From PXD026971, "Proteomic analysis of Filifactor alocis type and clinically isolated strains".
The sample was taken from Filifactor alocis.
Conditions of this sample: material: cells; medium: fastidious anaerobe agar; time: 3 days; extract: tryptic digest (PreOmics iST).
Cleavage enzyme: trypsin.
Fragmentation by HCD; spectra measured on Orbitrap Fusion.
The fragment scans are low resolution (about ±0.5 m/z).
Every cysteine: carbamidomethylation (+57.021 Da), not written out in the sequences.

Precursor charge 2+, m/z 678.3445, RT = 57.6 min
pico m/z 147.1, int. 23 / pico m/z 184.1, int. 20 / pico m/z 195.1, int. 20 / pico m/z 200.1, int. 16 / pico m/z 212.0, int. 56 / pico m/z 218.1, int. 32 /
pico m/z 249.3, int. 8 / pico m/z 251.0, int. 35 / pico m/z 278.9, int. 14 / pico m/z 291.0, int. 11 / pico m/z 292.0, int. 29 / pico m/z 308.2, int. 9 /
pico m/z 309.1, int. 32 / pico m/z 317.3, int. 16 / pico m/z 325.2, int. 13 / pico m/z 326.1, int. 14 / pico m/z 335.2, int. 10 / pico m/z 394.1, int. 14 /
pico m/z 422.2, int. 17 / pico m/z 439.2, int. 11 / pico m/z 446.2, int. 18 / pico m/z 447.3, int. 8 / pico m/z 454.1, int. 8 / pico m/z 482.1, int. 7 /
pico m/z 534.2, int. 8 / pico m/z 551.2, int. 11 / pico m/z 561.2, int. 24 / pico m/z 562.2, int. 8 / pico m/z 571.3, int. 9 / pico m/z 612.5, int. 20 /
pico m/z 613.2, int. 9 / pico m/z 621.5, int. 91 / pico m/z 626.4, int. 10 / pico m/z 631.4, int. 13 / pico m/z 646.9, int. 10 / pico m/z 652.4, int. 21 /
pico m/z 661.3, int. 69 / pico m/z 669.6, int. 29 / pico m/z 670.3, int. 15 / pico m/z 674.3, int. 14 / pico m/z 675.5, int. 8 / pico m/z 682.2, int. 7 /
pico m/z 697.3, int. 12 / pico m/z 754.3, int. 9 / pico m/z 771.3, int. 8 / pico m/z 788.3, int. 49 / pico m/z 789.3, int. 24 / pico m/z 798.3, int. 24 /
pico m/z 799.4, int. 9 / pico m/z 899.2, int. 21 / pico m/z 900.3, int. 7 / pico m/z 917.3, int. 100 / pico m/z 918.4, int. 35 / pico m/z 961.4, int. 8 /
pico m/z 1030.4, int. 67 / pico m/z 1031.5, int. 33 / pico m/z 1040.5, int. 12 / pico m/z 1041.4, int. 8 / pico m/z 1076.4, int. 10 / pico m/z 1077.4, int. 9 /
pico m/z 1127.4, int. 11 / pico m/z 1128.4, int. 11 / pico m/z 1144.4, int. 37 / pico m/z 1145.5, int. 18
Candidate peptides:
1. NPNLENLDEVAK, near certain
Modified residues: none; Error: +1.2 ppm; Share of listed intensity explained: 63%; Bond coverage: 11 of 11; Source protein: Arginine--tRNA ligase (argS, D6GS34); Location: 402-413; Precursor neutral mass: 1354.674 Da; Residues whose order the peaks leave open: none
Fragment matches: {"y1 +K": 147.1, "y2 +A": 218.1, "y3 +V": 317.3, "y4 +E": 446.2, "y5 +D": 561.2, "y6 +L": 674.3, "y7 +N": 788.3, "y8 +E": 917.3, "y9 +L": 1030.4, "y10 +N": 1144.4, "y11²⁺ +P": 621.5, "b2 +NP": 212.0, "b3 +N": 326.1, "b4 +L": 439.2, "b6 +EN": 682.2, "y2-H2O": 200.1, "y7-NH3": 771.3, "y10-NH3": 1127.4, "b2-NH3": 195.1, "b3-H2O": 308.2, "b3-NH3": 309.1, "b4-NH3": 422.2, "b5-NH3": 551.2, "a2": 184.1, "prec-H2O²⁺": 669.6, "y5 iso1": 562.2, "y7 iso1": 789.3, "y8 iso1": 918.4, "y9 iso1": 1031.5, "y10 iso1": 1145.5}